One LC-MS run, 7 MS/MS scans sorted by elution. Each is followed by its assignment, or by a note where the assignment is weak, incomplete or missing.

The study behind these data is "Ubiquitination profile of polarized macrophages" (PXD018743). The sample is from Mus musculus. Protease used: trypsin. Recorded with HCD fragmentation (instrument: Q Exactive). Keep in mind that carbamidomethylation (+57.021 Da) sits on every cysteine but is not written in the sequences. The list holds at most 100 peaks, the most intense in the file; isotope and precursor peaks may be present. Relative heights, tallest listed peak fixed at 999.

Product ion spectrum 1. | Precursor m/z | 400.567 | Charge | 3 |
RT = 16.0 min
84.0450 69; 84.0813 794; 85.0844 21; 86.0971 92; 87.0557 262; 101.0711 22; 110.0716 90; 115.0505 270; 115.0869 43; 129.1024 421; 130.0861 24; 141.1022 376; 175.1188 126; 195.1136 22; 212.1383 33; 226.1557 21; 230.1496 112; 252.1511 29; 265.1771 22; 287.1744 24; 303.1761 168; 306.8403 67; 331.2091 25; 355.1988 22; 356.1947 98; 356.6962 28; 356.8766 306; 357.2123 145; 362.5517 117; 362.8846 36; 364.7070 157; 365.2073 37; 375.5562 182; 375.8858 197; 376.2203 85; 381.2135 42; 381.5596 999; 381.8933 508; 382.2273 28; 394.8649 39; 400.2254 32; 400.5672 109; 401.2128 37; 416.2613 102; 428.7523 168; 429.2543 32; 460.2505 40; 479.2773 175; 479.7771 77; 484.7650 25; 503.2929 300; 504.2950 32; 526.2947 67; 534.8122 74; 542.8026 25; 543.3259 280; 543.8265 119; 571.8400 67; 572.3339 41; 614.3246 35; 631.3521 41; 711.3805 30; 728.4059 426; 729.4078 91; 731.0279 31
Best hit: KTK[GG]PQSIQR
Chance of being right: 0.70
Runners-up: K[GG]TKPQSIQR, probability 0.30
The fragments leave the site open.
Peaks accounted for for the first candidate: y1 175.1188, y2 303.1761, y3 416.2613, y4 503.2929, y4++ 252.1511, y5 631.3521, y6 728.4059, y6++ 364.7070, b2 230.1496, y5-NH3 614.3246, y6-NH3 711.3805, y6-NH3++ 356.1947, b2-H2O 212.1383, parent+++ 400.5672, imm. Q-NH3 84.0450, imm. K-NH3 84.0813, imm. L/I 86.0971, imm. Q 101.0711, imm. K-NH3 M+1 85.0844, y6-NH3++ M+1 356.6962, y6++ M+1 365.2073, y4 M+1 504.2950, y6 M+1 729.4078

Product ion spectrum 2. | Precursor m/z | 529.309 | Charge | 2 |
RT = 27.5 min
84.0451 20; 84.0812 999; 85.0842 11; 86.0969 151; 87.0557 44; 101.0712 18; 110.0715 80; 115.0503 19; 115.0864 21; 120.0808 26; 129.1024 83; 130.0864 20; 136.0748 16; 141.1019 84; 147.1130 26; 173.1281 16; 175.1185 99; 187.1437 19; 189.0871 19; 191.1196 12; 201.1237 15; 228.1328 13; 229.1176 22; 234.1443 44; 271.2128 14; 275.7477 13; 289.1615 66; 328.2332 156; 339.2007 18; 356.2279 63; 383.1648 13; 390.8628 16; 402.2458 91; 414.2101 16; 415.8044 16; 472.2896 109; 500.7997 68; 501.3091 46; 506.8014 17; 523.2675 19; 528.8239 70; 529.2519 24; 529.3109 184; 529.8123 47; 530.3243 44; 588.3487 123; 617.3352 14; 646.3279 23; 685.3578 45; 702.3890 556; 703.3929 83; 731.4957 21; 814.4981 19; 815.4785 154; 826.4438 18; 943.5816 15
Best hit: K[GG]INSVINR
Chance of being right: 0.99
Explained intensity: 48%; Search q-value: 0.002; Specificity: one end was not made by the enzyme
Peaks accounted for: y1 175.1185, y2 289.1615, y3 402.2458, y4 501.3091, y5 588.3487, y6 702.3890, y7 815.4785, b2 356.2279, y6-NH3 685.3578, b2-NH3 339.2007, a2 328.2332, parent++ 529.3109, internal-IN 228.1328, imm. L/I 86.0969, imm. N 87.0557, parent++ M+1 529.8123, y6 M+1 703.3929

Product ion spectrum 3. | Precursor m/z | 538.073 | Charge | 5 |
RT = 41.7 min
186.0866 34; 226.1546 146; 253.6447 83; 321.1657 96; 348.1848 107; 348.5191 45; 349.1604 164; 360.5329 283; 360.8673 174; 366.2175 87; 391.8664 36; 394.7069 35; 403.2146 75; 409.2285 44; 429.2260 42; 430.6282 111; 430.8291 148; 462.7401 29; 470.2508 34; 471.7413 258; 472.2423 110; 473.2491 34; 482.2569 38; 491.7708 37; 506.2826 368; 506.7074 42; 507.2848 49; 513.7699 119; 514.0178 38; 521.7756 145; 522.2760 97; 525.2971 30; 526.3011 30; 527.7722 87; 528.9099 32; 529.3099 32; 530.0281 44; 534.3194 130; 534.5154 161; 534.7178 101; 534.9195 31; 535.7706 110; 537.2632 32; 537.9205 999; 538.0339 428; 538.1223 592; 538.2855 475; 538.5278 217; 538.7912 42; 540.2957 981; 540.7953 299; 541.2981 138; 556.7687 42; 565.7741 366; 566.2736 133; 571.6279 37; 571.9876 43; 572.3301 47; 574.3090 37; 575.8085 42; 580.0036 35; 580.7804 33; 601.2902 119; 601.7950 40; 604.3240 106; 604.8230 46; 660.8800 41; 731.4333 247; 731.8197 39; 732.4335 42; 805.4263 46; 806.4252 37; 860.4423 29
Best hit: GGKMPGGPK[GG]PGGGPGMGAPGGHPKPPHR selected as M+2
Chance of being right: 0.50
Runners-up: GGK[GG]MPGGPKPGGGPGMGAPGGHPKPPHR selected as M+2, probability 0.40
The fragments leave the site open.
Peaks accounted for for the first candidate: y3 409.2285, y4 506.2826, y4++ 253.6447, y6 731.4333, y6++ 366.2175, y9++ 491.7708, y10++ 540.2957, y10+++ 360.5329, y11++ 575.8085, y12++ 604.3240, y12+++ 403.2146, b9++ 462.7401, internal-PK 226.1546, internal-PGGH 349.1604, internal-PGGHPK 574.3090, y10+++ M+1 360.8673, y4 M+1 507.2848, y10++ M+1 540.7953, y10++ M+2 541.2981, y12++ M+1 604.8230, y6 M+1 732.4335

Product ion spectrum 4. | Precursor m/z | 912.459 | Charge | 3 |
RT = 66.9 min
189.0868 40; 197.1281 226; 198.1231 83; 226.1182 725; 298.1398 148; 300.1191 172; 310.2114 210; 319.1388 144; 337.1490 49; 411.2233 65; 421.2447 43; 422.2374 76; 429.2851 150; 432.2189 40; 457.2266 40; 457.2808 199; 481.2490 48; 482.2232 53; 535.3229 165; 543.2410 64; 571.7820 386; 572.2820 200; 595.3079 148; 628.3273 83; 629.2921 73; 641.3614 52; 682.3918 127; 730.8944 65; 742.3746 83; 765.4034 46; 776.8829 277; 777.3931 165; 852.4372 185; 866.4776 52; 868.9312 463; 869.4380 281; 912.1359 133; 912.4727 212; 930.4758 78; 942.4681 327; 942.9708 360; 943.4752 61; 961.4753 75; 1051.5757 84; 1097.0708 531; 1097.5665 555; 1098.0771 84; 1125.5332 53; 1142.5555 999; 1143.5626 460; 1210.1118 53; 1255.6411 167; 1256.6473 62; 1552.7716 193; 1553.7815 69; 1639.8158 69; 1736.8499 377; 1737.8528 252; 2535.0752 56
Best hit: TSEPQPVIFPSPAELPDQK[GG]QLHY
Chance of being right: 0.99
Explained intensity: 87%; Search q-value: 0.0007; Specificity: one end was not made by the enzyme
Peaks accounted for: y2 319.1388, y3 432.2189, y6 930.4758, y8 1142.5555, y8++ 571.7820, y9 1255.6411, y9++ 628.3273, y12 1552.7716, y12++ 776.8829, y13 1639.8158, y14 1736.8499, y14++ 868.9312, y15++ 942.4681, y18++ 1097.0708, b2 189.0868, b5 543.2410, b8 852.4372, y6-NH3++ 457.2266, y8-NH3 1125.5332, b3-H2O 300.1191, internal-PV 197.1281, internal-PQ-CO 198.1231, internal-PQ 226.1182, internal-PAE 298.1398, internal-PVI 310.2114, internal-PAEL 411.2233, internal-PQPV 422.2374, internal-PVIF 457.2808, internal-PSPAE 482.2232, internal-PQPVI 535.3229, internal-PSPAEL 595.3079, internal-PVIFPS 641.3614, internal-PQPVIF 682.3918, y8++ M+1 572.2820, y14++ M+1 869.4380, y15++ M+1 942.9708, y15++ M+2 943.4752, y18++ M+1 1097.5665, y18++ M+2 1098.0771, y8 M+1 1143.5626, y9 M+1 1256.6473, y12 M+1 1553.7815, y14 M+1 1737.8528

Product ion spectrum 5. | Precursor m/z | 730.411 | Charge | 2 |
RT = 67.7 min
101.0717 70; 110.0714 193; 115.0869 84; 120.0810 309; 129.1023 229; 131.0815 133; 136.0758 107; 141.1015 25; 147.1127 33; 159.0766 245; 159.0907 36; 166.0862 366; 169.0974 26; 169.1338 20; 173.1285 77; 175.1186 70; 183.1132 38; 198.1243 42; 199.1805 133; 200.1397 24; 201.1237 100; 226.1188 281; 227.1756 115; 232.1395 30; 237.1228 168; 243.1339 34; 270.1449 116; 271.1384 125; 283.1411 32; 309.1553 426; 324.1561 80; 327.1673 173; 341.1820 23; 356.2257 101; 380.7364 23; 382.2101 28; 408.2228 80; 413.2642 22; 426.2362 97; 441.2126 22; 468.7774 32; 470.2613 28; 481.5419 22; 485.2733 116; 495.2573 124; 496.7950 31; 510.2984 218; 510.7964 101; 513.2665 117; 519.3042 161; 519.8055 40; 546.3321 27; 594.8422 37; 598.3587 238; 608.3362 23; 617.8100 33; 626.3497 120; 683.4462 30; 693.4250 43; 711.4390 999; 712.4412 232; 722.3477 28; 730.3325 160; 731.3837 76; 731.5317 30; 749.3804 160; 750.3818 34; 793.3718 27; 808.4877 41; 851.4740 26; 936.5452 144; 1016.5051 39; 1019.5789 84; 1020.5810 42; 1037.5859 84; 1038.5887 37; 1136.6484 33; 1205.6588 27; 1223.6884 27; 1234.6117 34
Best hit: IK[GG]ELLPQTVSAF
Chance of being right: 0.99
Explained intensity: 73%; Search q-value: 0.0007; Specificity: one end was not made by the enzyme
Peaks accounted for: y1 166.0862, y2 237.1228, y3 324.1561, y7 749.3804, b2 356.2257, b3 485.2733, b4 598.3587, b5 711.4390, b6 808.4877, b7 936.5452, b7++ 468.7774, b8 1037.5859, b8++ 519.3042, b9 1136.6484, b10 1223.6884, b5-H2O 693.4250, b8-H2O 1019.5789, b8-H2O++ 510.2984, a5 683.4462, internal-SA-CO 131.0815, internal-SA 159.0766, internal-TV-CO 173.1285, internal-TV-H2O 183.1132, internal-PQ-CO 198.1243, internal-LL-CO 199.1805, internal-TV 201.1237, internal-PQ 226.1188, internal-LL 227.1756, internal-EL 243.1339, internal-PQT-H2O 309.1553, internal-PQT 327.1673, internal-PQTV 426.2362, internal-PQTVS 513.2665, imm. Q 101.0717, imm. F 120.0810, b8-H2O++ M+1 510.7964, b8++ M+1 519.8055, b5 M+1 712.4412, y7 M+1 750.3818, b8-H2O M+1 1020.5810, b8 M+1 1038.5887

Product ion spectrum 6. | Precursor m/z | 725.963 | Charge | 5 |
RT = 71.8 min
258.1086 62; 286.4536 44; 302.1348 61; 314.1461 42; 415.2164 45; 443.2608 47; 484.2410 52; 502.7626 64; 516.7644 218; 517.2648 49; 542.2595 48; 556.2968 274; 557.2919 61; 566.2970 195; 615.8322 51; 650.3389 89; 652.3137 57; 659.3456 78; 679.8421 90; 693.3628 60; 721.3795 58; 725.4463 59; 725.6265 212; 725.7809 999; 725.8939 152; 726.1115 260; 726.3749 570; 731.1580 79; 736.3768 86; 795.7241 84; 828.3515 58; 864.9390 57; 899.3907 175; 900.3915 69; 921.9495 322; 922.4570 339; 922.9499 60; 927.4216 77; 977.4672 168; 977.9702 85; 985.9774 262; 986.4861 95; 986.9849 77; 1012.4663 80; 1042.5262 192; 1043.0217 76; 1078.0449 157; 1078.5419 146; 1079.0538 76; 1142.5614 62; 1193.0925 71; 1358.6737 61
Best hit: GQQDIQEQLSLTEALQNEQIFFK[GG]EHPHFR selected as M+1
Chance of being right: 0.99
Explained intensity: 45%; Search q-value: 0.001
Peaks accounted for: y4 556.2968, y5 693.3628, y9 1358.6737, y9++ 679.8421, y10++ 736.3768, y12++ 864.9390, y13++ 921.9495, y14++ 985.9774, y15++ 1042.5262, y16++ 1078.0449, y17++ 1142.5614, y18++ 1193.0925, y18+++ 795.7241, b3 314.1461, b5 542.2595, b8 927.4216, y14-NH3++ 977.4672, b6-H2O 652.3137, internal-QE 258.1086, internal-TEA 302.1348, internal-LTEA 415.2164, y13++ M+1 922.4570, y14-NH3++ M+1 977.9702, y14++ M+1 986.4861, y14++ M+2 986.9849, y15++ M+1 1043.0217, y16++ M+1 1078.5419

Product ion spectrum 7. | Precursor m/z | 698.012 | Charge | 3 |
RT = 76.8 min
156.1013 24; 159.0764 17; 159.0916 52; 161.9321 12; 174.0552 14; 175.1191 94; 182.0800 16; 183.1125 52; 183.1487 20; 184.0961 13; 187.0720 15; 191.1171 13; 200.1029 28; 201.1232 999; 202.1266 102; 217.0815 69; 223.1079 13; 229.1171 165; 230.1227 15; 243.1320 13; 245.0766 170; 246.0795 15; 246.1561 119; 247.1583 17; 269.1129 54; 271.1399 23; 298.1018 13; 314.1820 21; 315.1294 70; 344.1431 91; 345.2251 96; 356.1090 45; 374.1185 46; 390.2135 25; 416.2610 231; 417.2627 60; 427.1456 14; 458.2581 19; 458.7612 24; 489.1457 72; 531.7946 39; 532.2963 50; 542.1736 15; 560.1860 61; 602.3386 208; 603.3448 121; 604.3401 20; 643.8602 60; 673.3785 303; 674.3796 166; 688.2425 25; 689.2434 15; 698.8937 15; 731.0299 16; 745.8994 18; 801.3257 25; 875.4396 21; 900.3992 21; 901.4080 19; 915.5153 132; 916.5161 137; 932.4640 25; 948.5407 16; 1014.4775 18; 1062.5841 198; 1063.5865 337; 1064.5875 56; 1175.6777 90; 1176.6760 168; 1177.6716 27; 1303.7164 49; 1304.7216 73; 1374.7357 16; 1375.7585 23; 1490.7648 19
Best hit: DLDEEDAQIFK[GG]AWAVAR selected as M+1
Chance of being right: 0.99
Explained intensity: 88%; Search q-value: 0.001
Peaks accounted for: y1 175.1191, y2 246.1561, y3 345.2251, y4 416.2610, y5 602.3386, y6 673.3785, y7 915.5153, y7++ 458.2581, y8 1062.5841, y8++ 531.7946, y9 1175.6777, y10 1303.7164, b2 229.1171, b3 344.1431, y10-NH3++ 643.8602, a2 201.1232, internal-DA-CO 159.0764, internal-DA 187.0720, internal-AQ 200.1029, internal-DE-CO 217.0815, internal-DE 245.0766, internal-K[GG]A 314.1820, internal-DAQ 315.1294, internal-DEE-H2O 356.1090, internal-DEE 374.1185, internal-FK[GG] 390.2135, internal-DEED 489.1457, imm. W 159.0916, a2 M+1 202.1266, b2 M+1 230.1227, internal-DE M+1 246.0795, y2 M+1 247.1583, y4 M+1 417.2627, y7++ M+1 458.7612, y8++ M+1 532.2963, y5 M+1 603.3448, y6 M+1 674.3796, y7 M+1 916.5161, y8 M+1 1063.5865, y8 M+2 1064.5875, y9 M+1 1176.6760, y9 M+2 1177.6716, y10 M+1 1304.7216